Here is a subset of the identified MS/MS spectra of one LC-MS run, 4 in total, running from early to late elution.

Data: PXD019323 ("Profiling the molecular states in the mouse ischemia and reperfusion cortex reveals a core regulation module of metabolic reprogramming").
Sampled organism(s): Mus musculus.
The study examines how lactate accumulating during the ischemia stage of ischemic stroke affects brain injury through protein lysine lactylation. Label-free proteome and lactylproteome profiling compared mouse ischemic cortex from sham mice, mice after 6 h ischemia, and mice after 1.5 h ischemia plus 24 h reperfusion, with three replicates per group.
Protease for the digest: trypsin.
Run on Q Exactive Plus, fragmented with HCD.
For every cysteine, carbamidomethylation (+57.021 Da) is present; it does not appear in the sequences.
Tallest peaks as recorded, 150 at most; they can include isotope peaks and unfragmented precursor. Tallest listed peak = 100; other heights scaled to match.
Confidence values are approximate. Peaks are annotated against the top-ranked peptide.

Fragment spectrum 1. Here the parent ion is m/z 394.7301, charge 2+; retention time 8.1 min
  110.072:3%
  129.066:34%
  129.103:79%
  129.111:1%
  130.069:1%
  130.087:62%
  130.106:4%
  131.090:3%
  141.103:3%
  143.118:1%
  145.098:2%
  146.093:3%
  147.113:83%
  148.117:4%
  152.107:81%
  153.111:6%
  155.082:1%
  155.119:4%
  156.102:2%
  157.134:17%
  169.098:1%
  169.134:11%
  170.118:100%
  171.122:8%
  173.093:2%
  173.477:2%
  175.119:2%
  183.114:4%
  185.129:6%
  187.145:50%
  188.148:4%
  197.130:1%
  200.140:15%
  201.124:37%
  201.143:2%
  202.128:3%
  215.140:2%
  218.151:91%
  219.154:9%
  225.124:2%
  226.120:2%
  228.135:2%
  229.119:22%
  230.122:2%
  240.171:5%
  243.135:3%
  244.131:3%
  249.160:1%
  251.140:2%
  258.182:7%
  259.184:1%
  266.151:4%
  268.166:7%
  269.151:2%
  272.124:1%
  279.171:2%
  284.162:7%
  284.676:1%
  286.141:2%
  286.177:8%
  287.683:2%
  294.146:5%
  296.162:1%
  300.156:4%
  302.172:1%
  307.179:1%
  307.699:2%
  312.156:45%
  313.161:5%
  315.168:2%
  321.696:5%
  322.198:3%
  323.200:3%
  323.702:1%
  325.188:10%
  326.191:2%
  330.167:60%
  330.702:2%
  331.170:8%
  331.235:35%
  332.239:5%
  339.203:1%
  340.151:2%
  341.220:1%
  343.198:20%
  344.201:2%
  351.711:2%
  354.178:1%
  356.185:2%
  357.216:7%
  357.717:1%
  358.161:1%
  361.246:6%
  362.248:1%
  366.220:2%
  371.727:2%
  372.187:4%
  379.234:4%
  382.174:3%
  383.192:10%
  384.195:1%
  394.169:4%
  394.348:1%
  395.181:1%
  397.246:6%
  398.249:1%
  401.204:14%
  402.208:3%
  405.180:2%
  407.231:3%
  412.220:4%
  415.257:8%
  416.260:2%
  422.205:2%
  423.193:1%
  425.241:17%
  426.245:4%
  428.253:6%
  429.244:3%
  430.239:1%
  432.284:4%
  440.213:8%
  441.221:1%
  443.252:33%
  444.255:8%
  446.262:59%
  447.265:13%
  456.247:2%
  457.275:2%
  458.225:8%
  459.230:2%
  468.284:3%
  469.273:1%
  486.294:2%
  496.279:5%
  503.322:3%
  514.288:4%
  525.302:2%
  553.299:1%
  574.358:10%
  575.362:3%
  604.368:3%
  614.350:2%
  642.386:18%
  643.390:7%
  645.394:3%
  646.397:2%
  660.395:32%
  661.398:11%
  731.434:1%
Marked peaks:
147.113: y1
218.151: y2
331.235: y3
446.262: y4
660.395: y5
330.702: y5^2
731.434: y6
366.220: y6^2
129.066: b2
343.198: b3
458.225: b4
129.103: y1-H2O
130.087: y1-NH3
200.140: y2-H2O
201.124: y2-NH3
428.253: y4-H2O
642.386: y5-H2O
321.696: y5-H2O^2
357.216: y6-H2O^2
325.188: b3-H2O
440.213: b4-H2O
553.299: b5-H2O
157.134: internal IA-CO
185.129: internal IA
229.119: internal DI
258.182: internal AK[hydroxyisobutyryl]-CO
286.177: internal AK[hydroxyisobutyryl]
300.156: internal DIA
302.172: internal K[hydroxyisobutyryl]D-CO
330.167: internal K[hydroxyisobutyryl]D
401.204: internal AK[hydroxyisobutyryl]D
443.252: internal K[hydroxyisobutyryl]DI
514.288: internal AK[hydroxyisobutyryl]DI
130.069: b2+i
131.090: y1-NH3+i
148.117: y1+i
201.143: y2-H2O+i
202.128: y2-NH3+i
219.154: y2+i
230.122: internal DI+i
259.184: internal AK[hydroxyisobutyryl]-CO+i
322.198: y5-H2O^2+i
326.191: b3-H2O+i
331.170: internal K[hydroxyisobutyryl]D+i
332.239: y3+i
344.201: b3+i
357.717: y6-H2O^2+i
402.208: internal AK[hydroxyisobutyryl]D+i
441.221: b4-H2O+i
444.255: internal K[hydroxyisobutyryl]DI+i
447.265: y4+i
459.230: b4+i
643.390: y5-H2O+i
661.398: y5+i
Best match: GAK[hydroxyisobutyryl]DIAK
Confidence: 90%
Theoretical neutral mass: 787.4440 Da

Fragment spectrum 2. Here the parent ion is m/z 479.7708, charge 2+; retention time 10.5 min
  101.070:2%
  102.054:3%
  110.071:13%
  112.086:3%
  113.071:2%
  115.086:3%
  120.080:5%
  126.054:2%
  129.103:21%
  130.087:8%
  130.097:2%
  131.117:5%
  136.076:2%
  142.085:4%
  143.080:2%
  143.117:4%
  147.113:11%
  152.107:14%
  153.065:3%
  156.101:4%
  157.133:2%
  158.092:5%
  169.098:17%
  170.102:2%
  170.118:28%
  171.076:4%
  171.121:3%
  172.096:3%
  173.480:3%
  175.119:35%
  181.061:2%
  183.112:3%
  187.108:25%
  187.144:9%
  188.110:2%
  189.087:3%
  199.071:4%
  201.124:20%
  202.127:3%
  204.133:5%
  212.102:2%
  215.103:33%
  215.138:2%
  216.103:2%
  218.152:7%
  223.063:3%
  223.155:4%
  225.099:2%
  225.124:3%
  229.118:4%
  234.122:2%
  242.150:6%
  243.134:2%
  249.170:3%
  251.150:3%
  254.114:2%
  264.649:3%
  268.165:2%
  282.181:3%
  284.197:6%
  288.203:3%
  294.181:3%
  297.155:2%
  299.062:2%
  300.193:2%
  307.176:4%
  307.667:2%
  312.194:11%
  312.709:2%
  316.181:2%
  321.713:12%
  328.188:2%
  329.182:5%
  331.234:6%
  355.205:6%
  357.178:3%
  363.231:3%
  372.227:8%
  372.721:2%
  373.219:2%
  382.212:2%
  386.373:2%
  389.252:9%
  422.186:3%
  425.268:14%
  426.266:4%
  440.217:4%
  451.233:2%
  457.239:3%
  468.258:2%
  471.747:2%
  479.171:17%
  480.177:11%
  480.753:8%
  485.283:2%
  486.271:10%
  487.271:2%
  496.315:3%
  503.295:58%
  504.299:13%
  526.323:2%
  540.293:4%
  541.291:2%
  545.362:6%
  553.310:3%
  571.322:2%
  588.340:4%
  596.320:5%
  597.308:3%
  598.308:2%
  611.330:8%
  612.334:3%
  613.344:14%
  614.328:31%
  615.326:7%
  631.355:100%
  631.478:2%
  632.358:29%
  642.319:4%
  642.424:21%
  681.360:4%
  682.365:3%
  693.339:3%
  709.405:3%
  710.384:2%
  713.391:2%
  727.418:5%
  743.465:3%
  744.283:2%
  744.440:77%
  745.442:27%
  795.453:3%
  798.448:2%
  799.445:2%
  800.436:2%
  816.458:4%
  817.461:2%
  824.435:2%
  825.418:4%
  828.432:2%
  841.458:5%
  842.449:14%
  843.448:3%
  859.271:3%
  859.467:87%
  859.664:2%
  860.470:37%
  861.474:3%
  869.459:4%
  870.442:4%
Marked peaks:
175.119: y1
389.252: y2
503.295: y3
631.355: y4
316.181: y4^2
744.440: y5
372.721: y5^2
859.467: y6
215.103: b2
328.188: b3
158.092: y1-NH3
372.227: y2-NH3
485.283: y3-H2O
486.271: y3-NH3
613.344: y4-H2O
614.328: y4-NH3
307.667: y4-NH3^2
727.418: y5-NH3
841.458: y6-H2O
187.108: a2
300.193: a3
201.124: internal DI-CO
229.118: internal DI
242.150: internal IQ
329.182: internal NK[hydroxyisobutyryl]
357.178: internal DIQ
457.239: internal QNK[hydroxyisobutyryl]
101.070: immonium Q
112.086: immonium R-NH3
188.110: a2+i
202.127: internal DI-CO+i
373.219: y5^2+i
487.271: y3-NH3+i
504.299: y3+i
615.326: y4-NH3+i
632.358: y4+i
745.442: y5+i
860.470: y6+i
861.474: y6+2i
Best match: VDIQNK[hydroxyisobutyryl]R
Confidence: 90%
Theoretical neutral mass: 957.5243 Da

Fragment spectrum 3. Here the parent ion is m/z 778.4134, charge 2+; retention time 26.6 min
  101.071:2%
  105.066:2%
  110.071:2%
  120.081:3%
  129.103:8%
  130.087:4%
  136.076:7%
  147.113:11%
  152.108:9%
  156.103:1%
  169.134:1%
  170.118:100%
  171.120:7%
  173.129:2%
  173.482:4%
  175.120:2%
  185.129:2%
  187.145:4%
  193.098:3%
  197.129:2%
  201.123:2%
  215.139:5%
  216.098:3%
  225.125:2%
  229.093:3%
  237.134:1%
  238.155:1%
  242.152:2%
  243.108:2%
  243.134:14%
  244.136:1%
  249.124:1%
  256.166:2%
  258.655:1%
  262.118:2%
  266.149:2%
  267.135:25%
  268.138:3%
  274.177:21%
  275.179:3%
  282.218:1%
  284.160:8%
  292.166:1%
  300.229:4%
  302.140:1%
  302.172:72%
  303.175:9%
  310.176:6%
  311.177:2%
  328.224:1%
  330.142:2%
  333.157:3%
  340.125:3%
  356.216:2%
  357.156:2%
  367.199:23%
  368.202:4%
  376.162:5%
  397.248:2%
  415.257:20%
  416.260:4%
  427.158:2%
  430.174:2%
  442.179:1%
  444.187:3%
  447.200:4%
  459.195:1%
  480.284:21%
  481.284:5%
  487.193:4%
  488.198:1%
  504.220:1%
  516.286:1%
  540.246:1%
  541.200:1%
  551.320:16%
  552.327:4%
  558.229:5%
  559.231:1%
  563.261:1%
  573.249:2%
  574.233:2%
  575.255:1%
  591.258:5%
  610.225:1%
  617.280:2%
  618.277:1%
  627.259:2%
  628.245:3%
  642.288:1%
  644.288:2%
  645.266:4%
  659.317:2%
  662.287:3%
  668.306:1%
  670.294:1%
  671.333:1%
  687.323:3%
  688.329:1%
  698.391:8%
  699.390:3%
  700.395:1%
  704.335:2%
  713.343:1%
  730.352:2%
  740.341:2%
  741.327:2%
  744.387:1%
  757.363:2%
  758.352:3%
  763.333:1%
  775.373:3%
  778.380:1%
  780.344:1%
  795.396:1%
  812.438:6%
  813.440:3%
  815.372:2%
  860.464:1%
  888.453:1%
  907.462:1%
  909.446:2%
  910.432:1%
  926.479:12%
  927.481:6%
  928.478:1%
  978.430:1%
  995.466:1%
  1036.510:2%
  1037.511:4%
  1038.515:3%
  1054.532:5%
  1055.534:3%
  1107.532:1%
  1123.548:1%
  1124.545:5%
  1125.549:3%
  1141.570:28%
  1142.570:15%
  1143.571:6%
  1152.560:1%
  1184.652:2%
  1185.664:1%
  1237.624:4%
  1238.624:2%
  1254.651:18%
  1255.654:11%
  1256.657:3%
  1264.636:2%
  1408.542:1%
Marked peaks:
147.113: y1
310.176: y2
367.199: y3
480.284: y4
551.320: y5
698.391: y6
812.438: y7
926.479: y8
1054.532: y9
1141.570: y10
1254.651: y11
302.172: b2
415.257: b3
744.387: b6
129.103: y1-H2O
130.087: y1-NH3
292.166: y2-H2O
795.396: y7-NH3
909.446: y8-NH3
1037.511: y9-NH3
1123.548: y10-H2O
1124.545: y10-NH3
1237.624: y11-NH3
284.160: b2-H2O
397.248: b3-H2O
274.177: a2
173.129: internal LS-CO
185.129: internal AL
201.123: internal LS
216.098: internal SQ
229.093: internal NN
242.152: internal ALG
243.108: internal QN
262.118: internal NF
300.229: internal K[hydroxyisobutyryl]L-CO
328.224: internal K[hydroxyisobutyryl]L
330.142: internal SQN
333.157: internal NFA
357.156: internal QNN
376.162: internal NNF
444.187: internal SQNN
447.200: internal NNFA
504.220: internal QNNF
101.071: immonium Q
120.081: immonium F
136.076: immonium Y
275.179: a2+i
303.175: b2+i
311.177: y2+i
368.202: y3+i
416.260: b3+i
481.284: y4+i
552.327: y5+i
699.390: y6+i
700.395: y6+2i
813.440: y7+i
927.481: y8+i
928.478: y8+2i
1038.515: y9-NH3+i
1055.534: y9+i
1125.549: y10-NH3+i
1142.570: y10+i
1143.571: y10+2i
1238.624: y11-NH3+i
1255.654: y11+i
1256.657: y11+2i
Best match: SK[hydroxyisobutyryl]LSQNNFALGYK
Confidence: 90%
Theoretical neutral mass: 1554.8042 Da

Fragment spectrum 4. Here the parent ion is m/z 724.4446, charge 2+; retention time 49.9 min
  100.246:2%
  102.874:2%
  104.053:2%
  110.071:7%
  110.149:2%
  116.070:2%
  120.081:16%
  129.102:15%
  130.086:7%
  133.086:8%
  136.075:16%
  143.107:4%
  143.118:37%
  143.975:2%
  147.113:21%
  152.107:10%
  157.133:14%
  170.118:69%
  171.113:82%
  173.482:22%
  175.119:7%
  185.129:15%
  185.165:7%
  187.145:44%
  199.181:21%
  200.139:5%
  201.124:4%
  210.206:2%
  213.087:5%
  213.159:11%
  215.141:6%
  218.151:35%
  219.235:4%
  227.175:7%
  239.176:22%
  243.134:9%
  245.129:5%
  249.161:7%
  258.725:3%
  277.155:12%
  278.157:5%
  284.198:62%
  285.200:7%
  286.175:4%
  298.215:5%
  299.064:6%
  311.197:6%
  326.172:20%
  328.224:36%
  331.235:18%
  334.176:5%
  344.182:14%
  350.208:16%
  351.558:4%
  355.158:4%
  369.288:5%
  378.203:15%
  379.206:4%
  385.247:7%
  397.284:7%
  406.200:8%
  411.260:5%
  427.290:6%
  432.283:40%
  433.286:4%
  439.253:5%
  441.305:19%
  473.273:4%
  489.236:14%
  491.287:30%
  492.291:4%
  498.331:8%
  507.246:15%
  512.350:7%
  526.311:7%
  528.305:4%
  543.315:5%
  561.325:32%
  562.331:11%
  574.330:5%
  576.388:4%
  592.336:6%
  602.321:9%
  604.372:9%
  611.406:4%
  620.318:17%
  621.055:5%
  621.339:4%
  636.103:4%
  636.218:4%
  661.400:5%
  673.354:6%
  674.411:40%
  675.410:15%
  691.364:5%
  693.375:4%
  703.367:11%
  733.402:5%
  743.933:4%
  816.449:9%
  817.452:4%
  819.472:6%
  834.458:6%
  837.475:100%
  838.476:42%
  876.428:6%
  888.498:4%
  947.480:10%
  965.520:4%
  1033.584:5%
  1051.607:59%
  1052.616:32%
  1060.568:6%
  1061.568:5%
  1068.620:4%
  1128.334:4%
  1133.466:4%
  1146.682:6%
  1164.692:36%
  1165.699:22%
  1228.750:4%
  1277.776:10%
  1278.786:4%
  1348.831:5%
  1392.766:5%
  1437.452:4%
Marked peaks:
147.113: y1
218.151: y2
331.235: y3
432.283: y4
561.325: y5
674.411: y6
837.475: y7
1051.607: y8
526.311: y8^2
1164.692: y9
1277.776: y10
171.113: b2
284.198: b3
397.284: b4
129.102: y1-H2O
130.086: y1-NH3
200.139: y2-H2O
201.124: y2-NH3
543.315: y5-H2O
1146.682: y9-H2O
574.330: y9-NH3^2
143.118: a2
369.288: a4
157.133: internal AI-CO
185.129: internal AI
187.145: internal TL-CO
199.181: internal IL-CO
215.141: internal TL
227.175: internal IL
243.134: internal IE
249.161: internal YI-CO
277.155: internal YI
286.175: internal TLA
298.215: internal AIL
326.172: internal IET-H2O
328.224: internal LK[hydroxyisobutyryl]
344.182: internal IET
350.208: internal K[hydroxyisobutyryl]Y-CO
378.203: internal K[hydroxyisobutyryl]Y
406.200: internal YIE
441.305: internal ILK[hydroxyisobutyryl]
491.287: internal LK[hydroxyisobutyryl]Y
507.246: internal YIET
512.350: internal AILK[hydroxyisobutyryl]
604.372: internal ILK[hydroxyisobutyryl]Y
136.075: immonium Y
278.157: internal YI+i
285.200: b3+i
379.206: internal K[hydroxyisobutyryl]Y+i
433.286: y4+i
492.291: internal LK[hydroxyisobutyryl]Y+i
562.331: y5+i
675.410: y6+i
838.476: y7+i
1052.616: y8+i
1165.699: y9+i
1278.786: y10+i
Best match: VAILK[hydroxyisobutyryl]YIETLAK
Confidence: 90%
Theoretical neutral mass: 1446.8698 Da